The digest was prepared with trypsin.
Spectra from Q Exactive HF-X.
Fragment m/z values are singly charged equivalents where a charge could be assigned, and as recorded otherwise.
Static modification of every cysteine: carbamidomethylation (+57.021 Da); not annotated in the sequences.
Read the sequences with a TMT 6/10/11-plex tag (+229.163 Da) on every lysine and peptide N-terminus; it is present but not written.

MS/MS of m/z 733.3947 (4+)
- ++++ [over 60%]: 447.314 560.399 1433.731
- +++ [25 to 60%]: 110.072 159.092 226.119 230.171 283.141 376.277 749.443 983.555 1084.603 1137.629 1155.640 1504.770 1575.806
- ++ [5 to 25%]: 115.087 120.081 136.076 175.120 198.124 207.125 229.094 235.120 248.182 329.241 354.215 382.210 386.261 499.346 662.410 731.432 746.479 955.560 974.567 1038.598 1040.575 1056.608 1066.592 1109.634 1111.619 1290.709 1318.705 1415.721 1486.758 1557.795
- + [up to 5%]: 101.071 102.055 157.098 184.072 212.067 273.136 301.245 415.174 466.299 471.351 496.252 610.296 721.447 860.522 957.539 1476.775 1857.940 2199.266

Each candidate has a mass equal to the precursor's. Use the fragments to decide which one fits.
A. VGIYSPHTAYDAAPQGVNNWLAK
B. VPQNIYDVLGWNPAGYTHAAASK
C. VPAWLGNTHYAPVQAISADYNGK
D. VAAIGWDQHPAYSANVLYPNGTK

The answer is A, VGIYSPHTAYDAAPQGVNNWLAK. Counting the matched b and y ions gives 19 for A, 2 for B, 2 for C and 2 for D.

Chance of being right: 99%
Peak assignments: immonium Q = 101.071, immonium H = 110.072, immonium Y = 136.076, internal GV = 157.098, immonium W = 159.092, internal PQ-CO = 198.124, internal PH-CO = 207.125, internal PQ = 226.119, internal NN = 229.094, tag ion = 230.171, internal PH = 235.120, internal PQG = 283.141, a(1)+ = 301.245, b(1)+ = 329.241, y(1)+ = 376.277, internal PQGV = 382.210, b(2)+ = 386.261, internal NNW = 415.174, y(2)+ = 447.314, a(3)+ = 471.351, internal PQGVN = 496.252, b(3)+ = 499.346, y(3)+ = 560.399, internal PQGVNN = 610.296, b(4)+ = 662.410, a(5)+ = 721.447, b(5)-H2O+ = 731.432, y(4)+ = 746.479, b(5)+ = 749.443, y(5)+ = 860.522, a(7)+ = 955.560, y(6)-NH3+ = 957.539, y(6)+ = 974.567, b(7)+ = 983.555, y(7)-NH3+ = 1056.608, b(8)-H2O+ = 1066.592, b(8)+ = 1084.603, b(9)-H2O+ = 1137.629, b(9)+ = 1155.640, a(10)+ = 1290.709, b(10)+ = 1318.705, b(11)-H2O+ = 1415.721, b(11)+ = 1433.731, a(12)+ = 1476.775, b(12)-H2O+ = 1486.758, b(12)+ = 1504.770, b(13)-H2O+ = 1557.795, b(13)+ = 1575.806, b(16)+ = 1857.940